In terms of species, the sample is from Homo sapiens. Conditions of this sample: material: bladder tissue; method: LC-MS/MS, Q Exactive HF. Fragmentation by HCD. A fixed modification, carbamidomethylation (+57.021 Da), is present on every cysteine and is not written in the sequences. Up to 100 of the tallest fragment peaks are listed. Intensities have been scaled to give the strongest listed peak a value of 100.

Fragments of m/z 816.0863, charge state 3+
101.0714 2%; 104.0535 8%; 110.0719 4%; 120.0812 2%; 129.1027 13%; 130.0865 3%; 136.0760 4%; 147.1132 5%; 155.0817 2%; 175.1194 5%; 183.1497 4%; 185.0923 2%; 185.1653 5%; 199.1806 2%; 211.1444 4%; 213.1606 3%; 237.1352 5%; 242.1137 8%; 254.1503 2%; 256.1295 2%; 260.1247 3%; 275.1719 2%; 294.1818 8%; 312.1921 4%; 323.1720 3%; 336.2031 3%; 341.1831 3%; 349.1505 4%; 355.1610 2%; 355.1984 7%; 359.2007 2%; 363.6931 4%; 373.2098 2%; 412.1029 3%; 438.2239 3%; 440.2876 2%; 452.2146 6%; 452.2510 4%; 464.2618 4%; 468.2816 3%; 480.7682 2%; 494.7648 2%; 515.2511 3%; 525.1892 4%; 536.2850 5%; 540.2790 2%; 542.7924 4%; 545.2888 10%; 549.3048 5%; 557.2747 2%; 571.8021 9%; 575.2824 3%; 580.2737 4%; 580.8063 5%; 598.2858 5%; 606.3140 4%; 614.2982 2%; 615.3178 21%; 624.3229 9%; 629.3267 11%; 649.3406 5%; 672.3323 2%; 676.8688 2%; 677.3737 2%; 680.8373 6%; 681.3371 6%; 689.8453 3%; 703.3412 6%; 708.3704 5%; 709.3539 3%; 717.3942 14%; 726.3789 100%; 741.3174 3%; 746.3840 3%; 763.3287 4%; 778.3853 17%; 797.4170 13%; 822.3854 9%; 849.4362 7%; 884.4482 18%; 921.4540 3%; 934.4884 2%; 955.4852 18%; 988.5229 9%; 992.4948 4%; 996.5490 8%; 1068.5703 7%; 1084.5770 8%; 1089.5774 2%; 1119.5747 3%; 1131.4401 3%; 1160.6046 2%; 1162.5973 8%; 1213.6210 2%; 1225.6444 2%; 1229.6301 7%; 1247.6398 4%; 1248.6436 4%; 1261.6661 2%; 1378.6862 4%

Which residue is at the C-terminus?
K = lysine.

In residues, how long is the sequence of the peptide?
Number of residues: 23.

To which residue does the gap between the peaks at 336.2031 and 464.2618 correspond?
Here the gap is 128.0587, a match for glutamine (Q) with its residue mass of 128.0586.

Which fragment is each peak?
147.1132 y1 +K
275.1719 y2 +Q
629.3267 y5 +PQE
726.3789 y6 +P
363.6931 y6^2
797.4170 y7 +A
884.4482 y8 +S
955.4852 y9 +A
1068.5703 y10 +L
237.1352 b2 +VH
336.2031 b3 +V
464.2618 b4 +Q
649.3406 b6 +GQ
778.3853 b7 +E
438.2239 b8^2 +P
988.5229 b9 +L
494.7648 b9^2
1089.5774 b10 +T
545.2888 b10^2
1160.6046 b11 +A
580.8063 b11^2
1247.6398 b12 +S
624.3229 b12^2
1378.6862 b13 +M
689.8453 b13^2
746.3840 b14^2 +L
129.1027 y1-H2O
130.0865 y1-NH3
515.2511 y4-NH3
708.3704 y6-H2O
709.3539 y6-NH3
536.2850 b10-H2O^2
571.8021 b11-H2O^2
1229.6301 b12-H2O
615.3178 b12-H2O^2
680.8373 b13-H2O^2
681.3371 b13-NH3^2
183.1497 internal-PL-CO
211.1444 internal-PL
242.1137 internal-TAS-H2O
256.1295 internal-SAP
260.1247 internal-TAS
294.1818 internal-PLT-H2O
312.1921 internal-PLT
323.1720 internal-PPQ
355.1610 internal-QEP
373.2098 internal-LTAS
452.2146 internal-PPQE
580.2737 internal-PPQEQ
101.0714 Q immonium
104.0535 M immonium
110.0719 H immonium
1248.6436 b12 iso1

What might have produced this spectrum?
VHVQGQEPLTASMLASAPPQEQK
Probability: 0.99